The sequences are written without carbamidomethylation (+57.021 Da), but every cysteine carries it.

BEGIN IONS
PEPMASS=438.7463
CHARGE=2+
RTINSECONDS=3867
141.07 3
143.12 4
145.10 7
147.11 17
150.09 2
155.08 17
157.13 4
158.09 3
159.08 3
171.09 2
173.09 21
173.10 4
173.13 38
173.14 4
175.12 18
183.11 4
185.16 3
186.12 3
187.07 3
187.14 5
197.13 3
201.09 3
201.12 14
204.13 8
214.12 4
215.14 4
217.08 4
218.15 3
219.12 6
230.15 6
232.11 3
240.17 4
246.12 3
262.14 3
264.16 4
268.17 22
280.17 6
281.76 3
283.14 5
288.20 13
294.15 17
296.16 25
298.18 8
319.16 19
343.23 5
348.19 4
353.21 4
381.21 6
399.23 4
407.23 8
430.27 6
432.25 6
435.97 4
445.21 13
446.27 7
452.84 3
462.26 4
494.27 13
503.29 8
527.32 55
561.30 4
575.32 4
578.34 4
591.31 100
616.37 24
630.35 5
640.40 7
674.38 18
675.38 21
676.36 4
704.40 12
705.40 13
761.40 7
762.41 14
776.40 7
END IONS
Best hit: ATLPSLM(+15.99)K
Assignment confidence: 99%
Mods: oxidation on M7; Formula: C38H69N9O12S; Theoretical neutral mass: 875.4786 Da; Precursor mass error: -0.7 ppm; Explained intensity: 49%; Bonds covered: 6 of 7; Species: Bdellovibrio bacteriovorus; Stretches of unproven order: A1-T2
Peak annotations: 145.10: a2, 147.11: y1, 155.08: b2-18, 173.09: b2, 230.15: y2-64, 264.16: y5-64(2+), 268.17: b3-18, 280.17: int. LPS-18, 294.15: y2, 296.16: y5(2+), 298.18: int. LPS, 343.23: y3-64, 407.23: y3, 430.27: y4-64, 445.21: int. PSLM(+15.99), 494.27: y4, 527.32: y5-64, 591.31: y5, 640.40: y6-64, 704.40: y6

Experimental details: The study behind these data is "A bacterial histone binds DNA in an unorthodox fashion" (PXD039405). The sample: organism: Bdellovibrio bacteriovorus; material: cells; extract: whole cell extract; method: Q Exactive, HCD, 120 min gradient. The protease here was trypsin. Fragmentation type: HCD.